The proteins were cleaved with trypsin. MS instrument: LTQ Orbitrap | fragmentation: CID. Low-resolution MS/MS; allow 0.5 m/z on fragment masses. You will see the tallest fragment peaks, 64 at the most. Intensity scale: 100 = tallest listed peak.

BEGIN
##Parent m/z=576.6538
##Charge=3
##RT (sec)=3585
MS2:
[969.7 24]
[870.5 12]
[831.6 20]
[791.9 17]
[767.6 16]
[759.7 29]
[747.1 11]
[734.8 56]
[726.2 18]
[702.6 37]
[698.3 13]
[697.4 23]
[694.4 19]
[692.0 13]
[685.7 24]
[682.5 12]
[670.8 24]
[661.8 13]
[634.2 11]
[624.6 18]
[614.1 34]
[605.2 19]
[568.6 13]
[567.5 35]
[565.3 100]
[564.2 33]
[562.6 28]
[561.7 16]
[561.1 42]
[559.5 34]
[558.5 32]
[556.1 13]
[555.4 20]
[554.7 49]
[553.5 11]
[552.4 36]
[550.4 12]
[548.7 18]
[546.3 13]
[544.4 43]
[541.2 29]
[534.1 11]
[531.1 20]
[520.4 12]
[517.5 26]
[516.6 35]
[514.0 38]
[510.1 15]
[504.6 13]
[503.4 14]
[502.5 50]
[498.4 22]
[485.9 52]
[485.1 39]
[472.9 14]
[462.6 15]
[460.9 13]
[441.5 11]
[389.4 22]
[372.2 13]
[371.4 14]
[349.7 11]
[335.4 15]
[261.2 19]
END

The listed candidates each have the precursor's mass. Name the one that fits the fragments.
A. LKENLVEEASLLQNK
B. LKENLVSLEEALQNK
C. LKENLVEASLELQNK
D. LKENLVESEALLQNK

Candidate B. Matched fragment ions of the b and y series: 13 for A, 15 for B, 13 for C and 11 for D.

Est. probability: 0.99
Assignments:
mz,ion
734.8,b13++
502.5,y4
514.0,b9++
702.6,y6
516.6,y9++
614.1,b11++
697.4,b6
389.4,y3
831.6,y7
555.4,y5-H2O
261.2,y2
791.9,b14++
371.4,b3 or y3-H2O
472.9,y8++
503.4,y4 isotope
698.3,b6 isotope